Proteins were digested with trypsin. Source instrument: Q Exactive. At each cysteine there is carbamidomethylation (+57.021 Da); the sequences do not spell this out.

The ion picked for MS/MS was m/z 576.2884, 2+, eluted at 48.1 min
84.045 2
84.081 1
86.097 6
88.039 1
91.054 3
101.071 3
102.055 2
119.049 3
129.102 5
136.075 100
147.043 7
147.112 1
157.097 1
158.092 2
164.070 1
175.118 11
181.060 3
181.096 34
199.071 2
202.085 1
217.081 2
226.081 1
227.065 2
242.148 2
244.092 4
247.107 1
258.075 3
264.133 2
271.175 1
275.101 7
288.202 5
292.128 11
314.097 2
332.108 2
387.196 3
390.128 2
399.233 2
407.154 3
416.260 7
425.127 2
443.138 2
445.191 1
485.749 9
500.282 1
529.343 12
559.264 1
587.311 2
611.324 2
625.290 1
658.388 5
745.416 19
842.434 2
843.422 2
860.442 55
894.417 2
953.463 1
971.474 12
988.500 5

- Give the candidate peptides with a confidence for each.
  * YQDSELQLR	very high

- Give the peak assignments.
  imm E-H2O = 84.045 | imm L/I = 86.097 | imm D = 88.039 | imm Q = 101.071 | imm E = 102.055 | imm Y = 136.075 | y1-NH3 = 158.092 | y1 = 175.118 | internal SE-H2O = 199.071 | internal SE = 217.081 | internal LQ = 242.148 | internal QD = 244.092 | a2 = 264.133 | y2-NH3 = 271.175 | b2-NH3 = 275.101 | y2 = 288.202 | b2 = 292.128 | internal DSE-H2O = 314.097 | internal DSE = 332.108 | b3-NH3 = 390.128 | y3-NH3 = 399.233 | b3 = 407.154 | y3 = 416.260 | internal DSEL = 445.191 | y8-H2O++ = 485.749 | y4 = 529.343 | y5 = 658.388 | y6 = 745.416 | y7-H2O = 842.434 | y7-NH3 = 843.422 | y7 = 860.442 | y8-NH3 = 971.474 | y8 = 988.500